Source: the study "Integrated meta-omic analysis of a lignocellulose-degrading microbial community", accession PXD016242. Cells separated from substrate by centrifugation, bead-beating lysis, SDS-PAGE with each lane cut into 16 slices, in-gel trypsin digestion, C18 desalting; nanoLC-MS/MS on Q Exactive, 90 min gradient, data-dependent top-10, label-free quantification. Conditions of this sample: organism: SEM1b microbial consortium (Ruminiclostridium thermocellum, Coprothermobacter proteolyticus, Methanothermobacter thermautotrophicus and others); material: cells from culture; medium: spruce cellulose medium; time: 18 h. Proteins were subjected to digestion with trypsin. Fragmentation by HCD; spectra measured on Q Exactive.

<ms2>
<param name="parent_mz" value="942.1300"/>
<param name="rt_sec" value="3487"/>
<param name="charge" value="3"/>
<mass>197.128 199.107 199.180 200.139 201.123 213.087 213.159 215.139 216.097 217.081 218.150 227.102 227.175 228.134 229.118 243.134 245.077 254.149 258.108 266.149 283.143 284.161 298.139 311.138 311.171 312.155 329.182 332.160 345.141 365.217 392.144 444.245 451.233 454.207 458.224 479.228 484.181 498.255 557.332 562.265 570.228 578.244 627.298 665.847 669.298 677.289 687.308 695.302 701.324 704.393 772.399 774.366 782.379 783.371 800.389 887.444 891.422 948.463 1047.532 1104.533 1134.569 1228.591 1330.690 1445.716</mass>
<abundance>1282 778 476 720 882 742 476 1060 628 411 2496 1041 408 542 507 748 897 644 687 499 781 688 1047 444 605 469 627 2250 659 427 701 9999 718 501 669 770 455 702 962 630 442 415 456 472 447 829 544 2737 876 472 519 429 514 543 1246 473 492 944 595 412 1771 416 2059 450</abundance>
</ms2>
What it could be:
1) LSQEWGVPAYFTDPVSVDEFIPEAK: 99%
Chemical formula: C132H190N28O41 | Calculated monoisotopic mass: 2823.3643 Da | Cleavages seen: 14 of 24 | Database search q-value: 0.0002 | From protein: Probable butyrate kinase (buk, B5Y8N0) | Residues: 125-149 | Taxon: Coprothermobacter proteolyticus | Residues the ladder does not order: L1-S2, W5-G6, P8-T12, P14-V15, D18-E19, P22-E23, A24-K25
Fragment ions: 197.13 (int VP) | 199.11 (int PE-CO) | 200.14 (y2-H2O) | 201.12 (b2) | 213.09 (int DP) | 216.10 (int SQ) | 217.08 (int TD) | 218.15 (y2) | 227.10 (int PE) | 245.08 (int DE) | 254.15 (int GVP) | 258.11 (int QE) | 266.15 (int PVS-H2O) | 283.14 (int YF-CO) | 284.16 (int PVS) | 298.14 (int PEA) | 311.14 (int YF) | 311.17 (b3-H2O) | 312.16 (b3-NH3) | 329.18 (b3) | 332.16 (int PAY) | 345.14 (int SQE) | 392.14 (int DEF) | 444.25 (y4) | 458.22 (b4) | 479.23 (int PAYF) | 498.26 (int PVSVD) | 557.33 (y5) | 627.30 (int PVSVDE) | 665.85 (y12++) | 695.30 (int PAYFTD) | 701.32 (b6) | 704.39 (y6) | 772.40 (a7) | 782.38 (b7-H2O) | 783.37 (b7-NH3) | 800.39 (b7) | 948.46 (y8) | 1047.53 (y9) | 1134.57 (y10) | 1330.69 (y12) | 1445.72 (y13)